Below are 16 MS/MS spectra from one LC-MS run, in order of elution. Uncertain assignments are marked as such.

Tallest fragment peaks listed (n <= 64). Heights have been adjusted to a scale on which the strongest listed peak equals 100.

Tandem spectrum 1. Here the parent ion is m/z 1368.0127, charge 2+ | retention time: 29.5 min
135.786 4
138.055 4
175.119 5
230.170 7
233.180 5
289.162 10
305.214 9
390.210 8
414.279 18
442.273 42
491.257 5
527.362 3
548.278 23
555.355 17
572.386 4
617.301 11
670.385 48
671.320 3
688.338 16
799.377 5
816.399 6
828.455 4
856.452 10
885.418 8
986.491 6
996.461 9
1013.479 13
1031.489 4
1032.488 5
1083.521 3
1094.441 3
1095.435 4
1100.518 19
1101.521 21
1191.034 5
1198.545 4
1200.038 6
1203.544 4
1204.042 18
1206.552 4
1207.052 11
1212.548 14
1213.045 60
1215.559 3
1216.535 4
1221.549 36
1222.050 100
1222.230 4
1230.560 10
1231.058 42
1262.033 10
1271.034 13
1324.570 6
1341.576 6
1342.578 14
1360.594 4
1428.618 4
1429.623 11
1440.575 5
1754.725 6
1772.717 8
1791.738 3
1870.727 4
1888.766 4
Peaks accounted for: {"y(1) +R": 175.119, "y(3) +GG": 289.162, "y(4) +T": 390.210, "y(5) +T": 491.257, "y(6) +G": 548.278, "b(1) +[+304.2071]-H": 442.273, "b(2) +L": 555.355, "b(3) +D": 670.385, "b(5) +GE": 856.452, "b(7) +ED": 1100.518, "y(7)-H3PO4": 617.301, "y(8)-H3PO4": 688.338, "y(9)-H3PO4": 816.399, "y(11)-H3PO4": 1031.489, "a(1)": 414.279, "a(2)": 527.362, "a(5)": 828.455, "cleaved tag": 305.214, "y(11)-H3PO4 isotope": 1032.488, "b(7) isotope": 1101.521}
Possible sequences:
  [+304.2071]-HLDGEEDGS[+79.9663]S[+79.9663]DQSQAS[+79.9663]GTTGGR	tentative, 55%
  [+304.2071]-HLDGEEDGSS[+79.9663]DQS[+79.9663]QAS[+79.9663]GTTGGR	doubtful, 25%
  [+304.2071]-HLDGEEDGS[+79.9663]SDQS[+79.9663]QAS[+79.9663]GTTGGR	doubtful, 15%
Positional isomers that this scan does not fully resolve.

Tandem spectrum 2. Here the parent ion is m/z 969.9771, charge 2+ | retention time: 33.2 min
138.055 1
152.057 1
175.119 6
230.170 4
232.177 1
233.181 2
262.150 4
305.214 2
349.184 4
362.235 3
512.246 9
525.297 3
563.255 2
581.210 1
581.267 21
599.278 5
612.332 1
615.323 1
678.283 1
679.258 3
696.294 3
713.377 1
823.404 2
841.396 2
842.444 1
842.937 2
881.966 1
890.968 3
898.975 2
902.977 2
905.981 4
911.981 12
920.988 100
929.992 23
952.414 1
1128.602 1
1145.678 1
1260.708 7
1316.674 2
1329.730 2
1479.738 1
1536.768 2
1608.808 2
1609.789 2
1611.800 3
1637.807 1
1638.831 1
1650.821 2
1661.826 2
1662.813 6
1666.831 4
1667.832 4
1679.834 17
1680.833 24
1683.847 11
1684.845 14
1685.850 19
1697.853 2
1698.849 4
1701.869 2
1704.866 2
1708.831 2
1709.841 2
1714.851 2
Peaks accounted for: {"y(1) +R": 175.119, "y(2) +S": 262.150, "y(3) +S": 349.184, "y(4) +Y": 512.246, "b(1) +[+304.2071]-G": 362.235, "b(2) +Y": 525.297, "b(3) +S": 612.332, "b(4) +T": 713.377, "b(5) +K[+304.2071]": 1145.678, "b(6) +D": 1260.708, "y(5)-H3PO4": 581.267, "y(6)-H3PO4": 696.294, "y(7)-H3PO4": 1128.602, "y(8)-H3PO4 2+": 615.323, "y(9)-H3PO4": 1316.674, "y(10)-H3PO4": 1479.738, "b(7)-H3PO4": 1329.730, "parent-H3PO4 2+": 920.988, "cleaved tag": 305.214}
Possible sequences:
  [+304.2071]-GYSTK[+304.2071]DS[+79.9663]YSSR	confident, 99%
Modified residues: a TMTpro tag on the N-terminus, a TMTpro tag on K5 and phosphorylation on S7 | Bonds covered: 10 of 10 | Specificity: one end was not made by the enzyme | Stretches of unproven order: none

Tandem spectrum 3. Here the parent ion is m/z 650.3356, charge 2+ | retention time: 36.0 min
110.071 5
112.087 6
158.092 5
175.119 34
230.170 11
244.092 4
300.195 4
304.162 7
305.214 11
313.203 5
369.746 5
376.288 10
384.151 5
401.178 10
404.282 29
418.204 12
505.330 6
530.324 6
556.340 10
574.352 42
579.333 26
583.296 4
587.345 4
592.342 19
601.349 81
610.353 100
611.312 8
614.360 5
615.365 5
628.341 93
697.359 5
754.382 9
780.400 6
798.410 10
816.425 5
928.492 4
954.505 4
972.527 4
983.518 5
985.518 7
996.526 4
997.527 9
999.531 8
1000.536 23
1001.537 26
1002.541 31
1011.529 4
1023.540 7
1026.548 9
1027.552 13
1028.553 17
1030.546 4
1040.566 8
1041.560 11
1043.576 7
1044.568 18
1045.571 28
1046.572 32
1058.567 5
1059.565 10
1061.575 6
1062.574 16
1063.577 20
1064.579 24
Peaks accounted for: {"y(1) +R": 175.119, "y(2) +E": 304.162, "y(3) +N": 418.204, "y(5) +PI": 628.341, "b(1) +[+304.2071]-V": 404.282, "b(2) +T": 505.330, "y(1)-NH3": 158.092, "y(3)-NH3": 401.178, "y(5)-NH3": 611.312, "y(6)-H3PO4": 697.359, "y(7)-H3PO4": 798.410, "b(3)-H3PO4": 574.352, "a(1)": 376.288, "parent-H3PO4 2+": 601.349, "immonium R-NH3": 112.087, "cleaved tag": 305.214}
Possible sequences:
  [+304.2071]-VTS[+79.9663]PINER	confident, 99%
Modified residues: a TMTpro tag on the N-terminus and phosphorylation on S3 | Bonds covered: 6 of 7 | Specificity: one end was not made by the enzyme | Stretches of unproven order: P4-I5

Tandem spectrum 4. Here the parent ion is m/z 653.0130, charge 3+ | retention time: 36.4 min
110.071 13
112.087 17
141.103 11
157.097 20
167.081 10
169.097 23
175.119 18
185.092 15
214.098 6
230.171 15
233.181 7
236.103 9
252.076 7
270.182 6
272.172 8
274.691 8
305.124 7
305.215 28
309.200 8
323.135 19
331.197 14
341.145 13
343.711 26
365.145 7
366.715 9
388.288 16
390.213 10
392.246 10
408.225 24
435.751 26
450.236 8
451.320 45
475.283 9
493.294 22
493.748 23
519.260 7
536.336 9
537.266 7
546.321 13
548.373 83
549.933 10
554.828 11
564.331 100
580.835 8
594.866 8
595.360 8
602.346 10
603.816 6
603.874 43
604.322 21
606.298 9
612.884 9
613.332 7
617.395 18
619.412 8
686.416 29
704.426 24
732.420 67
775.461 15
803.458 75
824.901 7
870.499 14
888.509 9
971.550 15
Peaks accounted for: {"y(1) +K[+304.2071]": 451.320, "y(2) +P": 548.373, "y(2) 2+": 274.691, "y(6) 2+": 493.748, "b(1) +[+304.2071]-S": 392.246, "b(2) +T": 493.294, "b(3) +A": 564.331, "b(5) +PA": 732.420, "b(6) +A": 803.458, "b(8) +PA": 971.550, "y(3)-H3PO4": 617.395, "y(3)-H3PO4 2+": 309.200, "y(4)-H3PO4": 704.426, "y(6)-H3PO4": 888.509, "b(2)-H2O": 475.283, "b(3)-H2O": 546.321, "a(3)": 536.336, "a(6)": 775.461, "int AP-CO": 141.103, "int PS-CO": 157.097, "int PS-H2O": 167.081, "int AP": 169.097, "int PS": 185.092, "int PAAPA": 408.225, "cleaved tag": 305.215}
Possible sequences:
  [+304.2071]-STAPAAPAPSSS[+79.9663]PK[+304.2071]	confident, 98%
Modified residues: a TMTpro tag on the N-terminus, phosphorylation on S12 and a TMTpro tag on K14 | Bonds covered: 8 of 13 | Specificity: one end was not made by the enzyme | Stretches of unproven order: P4-A5, P7-A8, P9-S12

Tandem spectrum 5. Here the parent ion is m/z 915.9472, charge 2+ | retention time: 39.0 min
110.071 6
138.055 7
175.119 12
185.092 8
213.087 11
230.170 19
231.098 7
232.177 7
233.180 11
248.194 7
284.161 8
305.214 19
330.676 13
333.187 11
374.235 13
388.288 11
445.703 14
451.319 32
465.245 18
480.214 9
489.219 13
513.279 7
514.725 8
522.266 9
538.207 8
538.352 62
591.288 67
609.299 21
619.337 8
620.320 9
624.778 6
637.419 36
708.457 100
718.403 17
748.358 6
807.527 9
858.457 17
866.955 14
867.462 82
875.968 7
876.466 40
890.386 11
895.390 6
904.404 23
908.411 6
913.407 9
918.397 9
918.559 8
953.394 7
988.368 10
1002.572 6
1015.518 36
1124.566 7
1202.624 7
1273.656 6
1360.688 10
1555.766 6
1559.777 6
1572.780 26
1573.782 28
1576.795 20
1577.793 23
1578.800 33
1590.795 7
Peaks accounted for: {"y(1) +R": 175.119, "y(3) +GT": 333.187, "y(8)": 748.358, "y(11) +PAV": 1015.518, "b(4)-H3PO4": 619.337, "b(5)-H3PO4": 718.403, "parent-H3PO4 2+": 866.955, "cleaved tag": 305.214}
Possible sequences:
  [+304.2071]-S[+79.9663]SASVPAVGASAEGTR	leaning, 70%
  [+304.2071]-SSAS[+79.9663]VPAVGASAEGTR	doubtful, 10%
  anything else	doubtful, 20%
Positional isomers that this scan does not fully resolve.

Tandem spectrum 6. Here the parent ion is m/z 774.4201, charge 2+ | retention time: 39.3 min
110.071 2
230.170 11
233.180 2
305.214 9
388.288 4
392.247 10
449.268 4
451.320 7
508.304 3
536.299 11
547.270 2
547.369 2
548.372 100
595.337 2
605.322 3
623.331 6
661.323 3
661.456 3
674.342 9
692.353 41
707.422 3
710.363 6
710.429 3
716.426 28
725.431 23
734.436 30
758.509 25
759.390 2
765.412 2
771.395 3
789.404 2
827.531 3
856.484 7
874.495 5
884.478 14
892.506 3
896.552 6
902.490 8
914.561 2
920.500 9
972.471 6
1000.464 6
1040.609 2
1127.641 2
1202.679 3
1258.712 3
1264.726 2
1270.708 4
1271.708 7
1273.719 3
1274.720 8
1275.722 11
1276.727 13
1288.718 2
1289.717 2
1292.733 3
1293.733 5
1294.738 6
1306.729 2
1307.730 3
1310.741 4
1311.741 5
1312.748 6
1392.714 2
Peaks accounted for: {"y(1) +K[+304.2071]": 451.320, "y(2) +P": 548.372, "y(3) +L": 661.456, "y(4) +P": 758.509, "b(1) +[+304.2071]-S": 392.247, "b(2) +G": 449.268, "b(3) +S": 536.299, "b(4) +S": 623.331, "b(7) +S[+79.9663]PL": 1000.464, "y(5)-H3PO4": 827.531, "y(6)-H3PO4": 914.561, "b(4)-H2O": 605.322, "b(5)-H3PO4": 692.353, "b(6)-H3PO4": 789.404, "b(7)-H3PO4": 902.490, "a(3)": 508.304, "a(4)": 595.337, "a(7)": 972.471, "parent-H3PO4 2+": 725.431, "parent-H2O 2+": 765.412, "cleaved tag": 305.214}
Possible sequences:
  [+304.2071]-SGSSS[+79.9663]PLPK[+304.2071]	confident, 99%
Modified residues: a TMTpro tag on the N-terminus, phosphorylation on S5 and a TMTpro tag on K9 | Bonds covered: 8 of 8 | Specificity: one end was not made by the enzyme | Stretches of unproven order: none

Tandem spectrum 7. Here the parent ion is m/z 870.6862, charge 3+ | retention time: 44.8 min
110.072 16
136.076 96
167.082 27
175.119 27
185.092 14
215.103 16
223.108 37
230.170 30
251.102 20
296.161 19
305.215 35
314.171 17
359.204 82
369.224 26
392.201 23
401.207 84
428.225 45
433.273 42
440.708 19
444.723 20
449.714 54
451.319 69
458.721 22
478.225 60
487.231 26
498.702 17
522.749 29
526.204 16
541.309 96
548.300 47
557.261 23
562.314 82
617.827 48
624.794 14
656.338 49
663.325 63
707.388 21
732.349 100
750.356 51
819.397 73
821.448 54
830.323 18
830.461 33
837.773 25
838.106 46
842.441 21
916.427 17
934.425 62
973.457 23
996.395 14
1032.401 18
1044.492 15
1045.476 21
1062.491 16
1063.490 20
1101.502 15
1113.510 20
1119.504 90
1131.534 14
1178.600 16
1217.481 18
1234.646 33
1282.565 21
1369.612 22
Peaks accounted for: {"y(1) +R": 175.119, "y(3) +PS": 359.204, "y(4) +S[+79.9663]": 526.204, "y(8)": 1032.401, "y(10) +GQ": 1217.481, "b(1) +[+304.2071]-Q": 433.273, "b(2) +D": 548.300, "b(3) +D": 663.325, "b(4) +S[+79.9663]": 830.323, "y(4)-H3PO4": 428.225, "y(5)-H3PO4": 541.309, "y(6)-H3PO4": 656.338, "y(7)-H3PO4": 819.397, "y(8)-H3PO4": 934.425, "y(9)-H3PO4": 1062.491, "y(10)-H3PO4": 1119.504, "y(11)-H3PO4": 1282.565, "y(12)-H3PO4": 1369.612, "b(4)-H3PO4": 732.349, "b(6)-H3PO4": 916.427, "b(6)-H2O": 996.395, "b(7)-H3PO4": 973.457, "b(8)-H3PO4": 1044.492, "b(9)-H3PO4": 1131.534, "int PS-H2O": 167.082, "int PS": 185.092, "int SY-CO": 223.108, "int SY": 251.102, "immonium Y": 136.076, "cleaved tag": 305.215, "y(9)-H3PO4 isotope": 1063.490}
Possible sequences:
  [+304.2071]-QDDS[+79.9663]PSGASYGQDYDLS[+79.9663]PSR at M+1	fairly confident, 90%
  [+304.2071]-QDDSPS[+79.9663]GASYGQDYDLS[+79.9663]PSR at M+1	doubtful, 10%
Positional isomers that this scan does not fully resolve.
Modified residues: a TMTpro tag on the N-terminus, phosphorylation on S4 and phosphorylation on S17 | Bonds covered: 9 of 19 | Stretches of unproven order: P5-Y10, G11-Q12, D13-L16, P18-S19

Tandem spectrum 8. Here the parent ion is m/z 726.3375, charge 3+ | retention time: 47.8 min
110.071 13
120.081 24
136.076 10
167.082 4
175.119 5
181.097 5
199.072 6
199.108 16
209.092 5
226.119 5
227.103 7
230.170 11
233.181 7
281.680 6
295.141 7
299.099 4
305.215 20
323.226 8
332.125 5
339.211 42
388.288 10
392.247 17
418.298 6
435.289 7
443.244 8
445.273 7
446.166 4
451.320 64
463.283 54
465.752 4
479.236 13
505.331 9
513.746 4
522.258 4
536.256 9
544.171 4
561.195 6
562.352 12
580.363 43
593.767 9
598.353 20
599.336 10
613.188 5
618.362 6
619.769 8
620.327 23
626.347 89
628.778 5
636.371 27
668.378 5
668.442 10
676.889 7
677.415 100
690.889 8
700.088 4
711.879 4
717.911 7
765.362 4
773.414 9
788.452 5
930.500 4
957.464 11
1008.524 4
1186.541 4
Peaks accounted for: {"y(1) +K[+304.2071]": 451.320, "y(2) +E": 580.363, "y(3) +P": 677.415, "y(3) 2+": 339.211, "y(6) +DSE": 1008.524, "b(1) +[+304.2071]-S": 392.247, "b(2) +A": 463.283, "b(3) +Y": 626.347, "b(4) +F": 773.414, "y(2)-H2O": 562.352, "y(2)-H2O 2+": 281.680, "y(4)-H2O": 788.452, "b(2)-H2O": 445.273, "b(6)-H3PO4": 957.464, "b(8)-H3PO4": 1186.541, "a(2)": 435.289, "a(3)": 598.353, "int EP-CO": 199.108, "int EP-H2O": 209.092, "int EP": 227.103, "immonium F": 120.081, "immonium Y": 136.076, "cleaved tag": 305.215}
Possible sequences:
  [+304.2071]-SAYFS[+79.9663]DNDSEPEK[+304.2071]	confident, 99%
Modified residues: a TMTpro tag on the N-terminus, phosphorylation on S5 and a TMTpro tag on K13 | Bonds covered: 8 of 12 | Specificity: one end was not made by the enzyme | Stretches of unproven order: S5-N7, D8-E10

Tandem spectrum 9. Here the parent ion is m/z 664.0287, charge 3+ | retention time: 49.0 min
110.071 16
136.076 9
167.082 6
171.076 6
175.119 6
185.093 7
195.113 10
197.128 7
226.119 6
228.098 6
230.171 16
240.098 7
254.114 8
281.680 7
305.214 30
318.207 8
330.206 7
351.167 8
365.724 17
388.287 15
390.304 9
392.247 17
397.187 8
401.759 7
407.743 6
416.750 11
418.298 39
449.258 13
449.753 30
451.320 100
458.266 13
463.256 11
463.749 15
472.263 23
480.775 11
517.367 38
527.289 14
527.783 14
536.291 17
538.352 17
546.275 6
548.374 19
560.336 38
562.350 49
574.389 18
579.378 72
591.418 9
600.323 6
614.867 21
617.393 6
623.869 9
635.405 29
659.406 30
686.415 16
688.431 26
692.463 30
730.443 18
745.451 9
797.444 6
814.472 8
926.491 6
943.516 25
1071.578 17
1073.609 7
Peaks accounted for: {"y(1) +K[+304.2071]": 451.320, "y(2) +Q": 579.378, "y(3) +L": 692.463, "b(1) +[+304.2071]-I": 418.298, "b(2) +V": 517.367, "b(3) +G": 574.389, "b(4) +N": 688.431, "b(5) +G": 745.451, "y(2)-NH3": 562.350, "y(2)-NH3 2+": 281.680, "b(6)-H3PO4": 814.472, "b(7)-H3PO4": 943.516, "b(8)-H3PO4": 1071.578, "a(1)": 390.304, "cleaved tag": 305.214}
Possible sequences:
  [+304.2071]-IVGNGS[+79.9663]EQQLQK[+304.2071] at M+1	confident, 99%
Modified residues: a TMTpro tag on the N-terminus, phosphorylation on S6 and a TMTpro tag on K12 | Bonds covered: 8 of 11 | Stretches of unproven order: S6-Q9

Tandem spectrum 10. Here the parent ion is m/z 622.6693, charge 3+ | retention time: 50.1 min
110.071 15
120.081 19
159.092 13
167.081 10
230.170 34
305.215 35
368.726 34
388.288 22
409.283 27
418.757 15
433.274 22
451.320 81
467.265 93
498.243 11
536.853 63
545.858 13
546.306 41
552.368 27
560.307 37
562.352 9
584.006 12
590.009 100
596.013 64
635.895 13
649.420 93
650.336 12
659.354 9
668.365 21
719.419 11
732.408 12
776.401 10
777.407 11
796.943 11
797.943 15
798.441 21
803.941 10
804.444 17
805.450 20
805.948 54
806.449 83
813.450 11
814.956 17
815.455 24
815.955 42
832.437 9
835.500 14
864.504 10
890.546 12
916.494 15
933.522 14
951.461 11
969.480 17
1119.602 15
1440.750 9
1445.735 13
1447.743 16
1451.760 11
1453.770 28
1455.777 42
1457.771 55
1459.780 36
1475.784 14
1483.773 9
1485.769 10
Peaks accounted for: {"y(1) +K[+304.2071]": 451.320, "y(2) +T": 552.368, "y(3) +P": 649.420, "y(4) +W": 835.500, "b(1) +[+304.2071]-Q": 433.274, "b(3) 2+ +FR": 368.726, "b(4) +Q": 864.504, "b(3)-NH3": 719.419, "b(5)-H3PO4": 933.522, "b(5)-H3PO4 2+": 467.265, "b(6)-H3PO4": 1119.602, "b(6)-H3PO4 2+": 560.307, "b(8)-H3PO4 2+": 659.354, "parent-H3PO4 3+": 590.009, "immonium F": 120.081, "immonium W": 159.092, "cleaved tag": 305.215}
Possible sequences:
  [+304.2071]-QFRQS[+79.9663]WPTK[+304.2071]	confident, 98%
Modified residues: a TMTpro tag on the N-terminus, phosphorylation on S5 and a TMTpro tag on K9 | Bonds covered: 7 of 8 | Specificity: one end was not made by the enzyme | Stretches of unproven order: F2-R3

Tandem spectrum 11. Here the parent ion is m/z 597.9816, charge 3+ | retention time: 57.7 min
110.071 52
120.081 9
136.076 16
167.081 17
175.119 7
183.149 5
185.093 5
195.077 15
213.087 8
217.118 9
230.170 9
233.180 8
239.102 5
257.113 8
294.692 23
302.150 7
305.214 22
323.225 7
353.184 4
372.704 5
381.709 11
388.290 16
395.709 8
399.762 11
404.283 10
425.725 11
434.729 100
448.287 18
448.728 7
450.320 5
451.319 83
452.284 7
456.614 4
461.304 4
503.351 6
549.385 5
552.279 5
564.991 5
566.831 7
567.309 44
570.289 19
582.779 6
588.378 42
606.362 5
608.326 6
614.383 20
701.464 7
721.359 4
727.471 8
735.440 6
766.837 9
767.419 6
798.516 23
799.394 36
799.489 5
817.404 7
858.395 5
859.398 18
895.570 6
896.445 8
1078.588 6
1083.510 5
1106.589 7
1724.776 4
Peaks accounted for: {"y(1) +K[+304.2071]": 451.319, "y(2) +H": 588.378, "y(2) 2+": 294.692, "y(3) +L": 701.464, "y(4) +P": 798.516, "y(4) 2+": 399.762, "y(5) +P": 895.570, "y(5) 2+": 448.287, "b(1) +[+304.2071]-F": 452.284, "b(2) +D": 567.309, "b(4)-H3PO4": 799.394, "b(5)-H3PO4": 896.445, "b(7)-H3PO4": 1106.589, "immonium H": 110.071, "immonium F": 120.081, "immonium Y": 136.076, "cleaved tag": 305.214}
Possible sequences:
  [+304.2071]-FDYS[+79.9663]PPLHK[+304.2071]	confident, 99%
Modified residues: a TMTpro tag on the N-terminus, phosphorylation on S4 and a TMTpro tag on K9 | Bonds covered: 7 of 8 | Specificity: one end was not made by the enzyme | Stretches of unproven order: Y3-S4

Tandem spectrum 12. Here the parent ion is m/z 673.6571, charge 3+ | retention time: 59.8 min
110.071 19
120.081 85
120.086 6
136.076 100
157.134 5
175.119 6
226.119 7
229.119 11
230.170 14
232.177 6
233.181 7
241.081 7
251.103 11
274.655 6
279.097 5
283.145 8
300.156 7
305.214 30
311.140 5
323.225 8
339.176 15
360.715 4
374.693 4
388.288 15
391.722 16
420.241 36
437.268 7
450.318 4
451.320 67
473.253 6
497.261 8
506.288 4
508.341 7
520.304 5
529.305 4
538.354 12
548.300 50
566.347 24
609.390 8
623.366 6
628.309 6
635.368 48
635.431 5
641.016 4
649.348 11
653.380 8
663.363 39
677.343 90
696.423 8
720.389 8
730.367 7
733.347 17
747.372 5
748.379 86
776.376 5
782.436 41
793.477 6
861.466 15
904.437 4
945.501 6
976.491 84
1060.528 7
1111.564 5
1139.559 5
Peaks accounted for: {"y(1) +K[+304.2071]": 451.320, "y(2) +D": 566.347, "y(3) +S[+79.9663]": 733.347, "b(1) +[+304.2071]-D": 420.241, "b(2) +Q": 548.300, "b(3) +E": 677.343, "b(4) +A": 748.379, "b(5) +L": 861.466, "b(6) +D": 976.491, "b(7) +Y": 1139.559, "y(3)-H3PO4": 635.368, "y(4)-H3PO4": 782.436, "y(4)-H3PO4 2+": 391.722, "y(5)-H3PO4": 945.501, "y(5)-H3PO4 2+": 473.253, "y(6)-H3PO4": 1060.528, "b(4)-H2O": 730.367, "a(2)": 520.304, "a(3)": 649.348, "a(4)": 720.389, "a(7)": 1111.564, "int LD": 229.119, "int DY-CO": 251.103, "int DY": 279.097, "int YF-CO": 283.145, "int ALD": 300.156, "int YF": 311.140, "immonium F": 120.081, "immonium Y": 136.076, "cleaved tag": 305.214}
Possible sequences:
  [+304.2071]-DQEALDYFS[+79.9663]DK[+304.2071]	confident, 99%
Modified residues: a TMTpro tag on the N-terminus, phosphorylation on S9 and a TMTpro tag on K11 | Bonds covered: 10 of 10 | Specificity: one end was not made by the enzyme | Stretches of unproven order: none

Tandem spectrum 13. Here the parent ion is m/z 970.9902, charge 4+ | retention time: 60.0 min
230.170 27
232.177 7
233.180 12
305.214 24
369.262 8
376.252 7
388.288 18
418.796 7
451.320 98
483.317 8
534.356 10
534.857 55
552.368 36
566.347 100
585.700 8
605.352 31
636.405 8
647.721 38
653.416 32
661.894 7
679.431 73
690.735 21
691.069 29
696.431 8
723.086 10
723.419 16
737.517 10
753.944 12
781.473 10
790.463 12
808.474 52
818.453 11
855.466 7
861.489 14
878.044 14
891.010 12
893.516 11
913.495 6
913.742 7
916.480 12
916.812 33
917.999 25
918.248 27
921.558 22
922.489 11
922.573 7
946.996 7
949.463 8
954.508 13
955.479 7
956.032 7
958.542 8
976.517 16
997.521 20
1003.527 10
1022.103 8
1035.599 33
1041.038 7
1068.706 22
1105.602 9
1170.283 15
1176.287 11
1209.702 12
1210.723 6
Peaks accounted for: {"b(1) +[+304.2071]-A": 376.252, "b(3) +LF": 636.405, "b(4) +K[+304.2071]": 1068.706, "b(4) 2+": 534.857, "b(7) 2+ +PPE": 696.431, "b(8) 2+ +D": 753.944, "b(10) 2+ +SQ": 861.489, "b(12) 2+ +DD": 976.517, "b(13) 2+ +E": 1041.038, "cleaved tag": 305.214}
Possible sequences:
  [+304.2071]-ALFK[+304.2071]PPEDSQDDESDSDAEEEQTTK[+304.2071]R at M+1	leaning, 70%
  anything else	doubtful, 30%

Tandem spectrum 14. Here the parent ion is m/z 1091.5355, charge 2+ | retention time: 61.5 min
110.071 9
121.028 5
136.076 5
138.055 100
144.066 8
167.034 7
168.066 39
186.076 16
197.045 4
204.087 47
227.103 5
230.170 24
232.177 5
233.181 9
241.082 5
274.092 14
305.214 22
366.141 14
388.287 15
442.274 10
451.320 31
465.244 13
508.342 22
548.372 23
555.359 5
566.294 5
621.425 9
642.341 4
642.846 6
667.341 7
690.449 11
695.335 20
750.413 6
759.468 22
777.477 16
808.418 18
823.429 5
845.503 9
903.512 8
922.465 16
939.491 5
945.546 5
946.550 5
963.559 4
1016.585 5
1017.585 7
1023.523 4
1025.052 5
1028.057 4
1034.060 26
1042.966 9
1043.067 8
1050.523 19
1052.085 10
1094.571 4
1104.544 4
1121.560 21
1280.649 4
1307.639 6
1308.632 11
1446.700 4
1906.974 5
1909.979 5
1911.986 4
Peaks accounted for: {"y(1) +K[+304.2071]": 451.320, "y(2) +G": 508.342, "y(3) +L": 621.425, "b(1) +[+304.2071]-C[+57.0215]": 465.244, "b(2) +T": 566.294, "b(3) +E": 695.335, "b(4) +L": 808.418, "b(5) +N": 922.465, "b(6) +Q": 1050.523, "b(7) +A": 1121.560, "b(8) +W": 1307.639, "y(4)-H3PO4": 690.449, "y(5)-H3PO4": 777.477, "y(6)-H3PO4": 963.559, "a(3)": 667.341, "cleaved tag": 305.214}
Possible sequences:
  [+304.2071]-C[+57.0215]TELNQAWSS[+79.9663]LGK[+304.2071]	leaning, 80%
  [+304.2071]-C[+57.0215]TELNQAWS[+79.9663]SLGK[+304.2071]	doubtful, 10%
Positional isomers that this scan does not fully resolve.

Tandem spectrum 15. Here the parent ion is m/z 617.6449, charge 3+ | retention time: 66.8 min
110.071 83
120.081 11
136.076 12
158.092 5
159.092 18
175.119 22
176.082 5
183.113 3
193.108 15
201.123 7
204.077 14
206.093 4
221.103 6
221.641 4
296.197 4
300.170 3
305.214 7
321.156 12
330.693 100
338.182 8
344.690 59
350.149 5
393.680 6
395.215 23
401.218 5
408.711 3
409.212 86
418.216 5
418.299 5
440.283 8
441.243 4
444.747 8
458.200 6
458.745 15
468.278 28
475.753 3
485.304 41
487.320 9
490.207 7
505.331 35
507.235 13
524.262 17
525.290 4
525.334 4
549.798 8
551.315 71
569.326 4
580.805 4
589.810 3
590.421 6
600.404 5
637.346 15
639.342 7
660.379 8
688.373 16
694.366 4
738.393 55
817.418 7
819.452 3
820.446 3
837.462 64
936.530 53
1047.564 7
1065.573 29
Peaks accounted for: {"y(1) +R": 175.119, "y(2) +Y": 338.182, "y(3) +W": 524.262, "y(4) +L": 637.346, "y(5) +T": 738.393, "y(6) +V": 837.462, "y(7) +V": 936.530, "y(8) +E": 1065.573, "b(1) +[+304.2071]-Y": 468.278, "b(3) 2+ +T[+79.9663]H": 393.680, "b(4) 2+ +E": 458.200, "y(1)-NH3": 158.092, "y(2)-NH3": 321.156, "y(3)-NH3": 507.235, "y(6)-H2O": 819.452, "y(8)-H2O": 1047.564, "b(2)-H3PO4": 551.315, "b(3)-H3PO4": 688.373, "b(3)-H3PO4 2+": 344.690, "b(4)-H3PO4": 817.418, "b(4)-H3PO4 2+": 409.212, "b(5)-H3PO4 2+": 458.745, "a(1)": 440.283, "int VT-H2O": 183.113, "int VT": 201.123, "int LW": 300.170, "int WY": 350.149, "int TLW": 401.218, "immonium H": 110.071, "immonium Y": 136.076, "immonium W": 159.092, "cleaved tag": 305.214}
Possible sequences:
  [+304.2071]-YT[+79.9663]HEVVTLWYR	confident, 99%
Modified residues: a TMTpro tag on the N-terminus and phosphorylation on T2 | Bonds covered: 9 of 10 | Specificity: one end was not made by the enzyme | Stretches of unproven order: T2-H3

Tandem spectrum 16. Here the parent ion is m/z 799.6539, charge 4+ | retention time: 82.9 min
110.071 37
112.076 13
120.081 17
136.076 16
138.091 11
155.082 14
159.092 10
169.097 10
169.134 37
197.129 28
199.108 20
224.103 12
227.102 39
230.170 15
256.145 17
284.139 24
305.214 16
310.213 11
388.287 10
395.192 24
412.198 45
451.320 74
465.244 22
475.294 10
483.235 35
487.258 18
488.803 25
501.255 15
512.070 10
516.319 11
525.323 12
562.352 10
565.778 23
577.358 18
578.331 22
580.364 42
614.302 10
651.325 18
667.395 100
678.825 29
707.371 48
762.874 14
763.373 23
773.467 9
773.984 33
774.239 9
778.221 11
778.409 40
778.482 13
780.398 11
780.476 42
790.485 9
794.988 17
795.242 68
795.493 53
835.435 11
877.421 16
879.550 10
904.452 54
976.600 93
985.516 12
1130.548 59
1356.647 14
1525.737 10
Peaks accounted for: {"y(1) +K[+304.2071]": 451.320, "y(2) +E": 580.364, "y(3) +S": 667.395, "y(4) +L": 780.476, "y(5) +V": 879.550, "y(6) +P": 976.600, "y(6) 2+": 488.803, "b(1) +[+304.2071]-C[+57.0215]": 465.244, "b(2) +L": 578.331, "b(3) +E": 707.371, "b(4) +A": 778.409, "b(5) +G": 835.435, "y(2)-H2O": 562.352, "b(6)-H3PO4": 904.452, "b(8)-H3PO4": 1130.548, "b(10)-H3PO4": 1356.647, "int PA": 169.097, "int PV-CO": 169.134, "int PV": 197.129, "int PE-CO": 199.108, "int PE": 227.102, "int PW-CO": 256.145, "int PW": 284.139, "int LPV": 310.213, "int PEPA": 395.192, "immonium W": 159.092, "cleaved tag": 305.214}
Possible sequences:
  [+304.2071]-C[+57.0215]LEAGS[+79.9663]PEPEPAPWQ[+0.9840]ALPVLSEK[+304.2071] at M+1	tentative, 60%
  [+304.2071]-C[+57.0215]LEAGS[+79.9663]PEPEPAPWQALPVLSEK[+304.2071] at M+2	doubtful, 25%
Either deamidation, or the instrument picked a heavier isotope.

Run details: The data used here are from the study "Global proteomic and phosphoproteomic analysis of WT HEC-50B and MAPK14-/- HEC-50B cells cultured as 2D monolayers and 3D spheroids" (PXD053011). The analysed material came from Homo sapiens. Sample details: strain: HEC-50B; material: cells; time: 12 days culture; extract: phosphopeptides (Fe-NTA enrichment); mixed conditions: wild type and MAPK14 knockout, 2D monolayer and 3D spheroid; fraction: 1. Enzyme used for proteolysis: trypsin. Instrument and fragmentation method: Orbitrap Exploris 480, HCD.